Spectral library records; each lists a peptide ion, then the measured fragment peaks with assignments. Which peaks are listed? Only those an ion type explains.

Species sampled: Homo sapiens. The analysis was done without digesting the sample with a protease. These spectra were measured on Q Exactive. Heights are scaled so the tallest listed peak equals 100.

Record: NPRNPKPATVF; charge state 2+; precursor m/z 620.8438
252.1341 3 internal-PAT-H2O
270.1446 4 internal-PAT
482.2465 6 b(4)
534.2909 6 y(5)
611.8406 4 prec-H2O++
690.3713 2 b(6)-NH3
707.3936 28 b(6)
804.4500 2 b(7)
847.4940 2 a(8)
875.4880 8 b(8)
958.5217 9 b(9)-H2O
976.5322 10 b(9)
1047.6058 13 a(10)
1057.5922 12 b(10)-H2O
1075.6016 16 b(10)
1240.6858 100 prec
How sure: almost certain

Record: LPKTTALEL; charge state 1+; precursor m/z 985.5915
541.3394 10 b(5)
612.3710 37 b(6)
725.4547 95 b(7)
775.4585 18 y(7)
854.4976 100 b(8)
872.5187 10 y(8)
967.5934 40 prec-H2O
How sure: almost certain